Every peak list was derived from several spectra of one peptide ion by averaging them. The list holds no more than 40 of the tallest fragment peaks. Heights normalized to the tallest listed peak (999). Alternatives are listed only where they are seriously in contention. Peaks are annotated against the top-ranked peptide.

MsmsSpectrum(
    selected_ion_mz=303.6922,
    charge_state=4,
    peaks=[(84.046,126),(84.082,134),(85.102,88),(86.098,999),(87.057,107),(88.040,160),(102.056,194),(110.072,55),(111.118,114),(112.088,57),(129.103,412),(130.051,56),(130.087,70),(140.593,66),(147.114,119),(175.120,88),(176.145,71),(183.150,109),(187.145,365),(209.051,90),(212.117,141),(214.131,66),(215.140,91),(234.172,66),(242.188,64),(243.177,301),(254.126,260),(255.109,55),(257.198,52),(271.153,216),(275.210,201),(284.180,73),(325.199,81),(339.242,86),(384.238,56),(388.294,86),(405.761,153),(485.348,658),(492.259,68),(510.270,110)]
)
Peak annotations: {"84.046": "immonium E-H2O", "84.082": "immonium K-NH3", "86.098": "immonium L/I", "87.057": "a1", "102.056": "immonium E", "112.088": "immonium R-NH3", "129.103": "y1-H2O", "130.087": "y1-NH3", "147.114": "y1", "187.145": "internal-TL-CO", "215.140": "internal-TL", "242.188": "internal-LK", "243.177": "y4^2", "254.126": "b2-NH3", "257.198": "y2-H2O", "271.153": "b2", "275.210": "y2", "339.242": "internal-PLK", "384.238": "b3", "388.294": "y3", "405.761": "y7-H2O^2", "485.348": "y4"}
Peptide call: NRLETLPLKK (99%)
Cleavages seen: 6 of 9 | Source protein: Periplasmic beta-glucosidase (bglX, P33363)

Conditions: The sample was obtained from Escherichia coli. For these spectra the fragmentation method was HCD.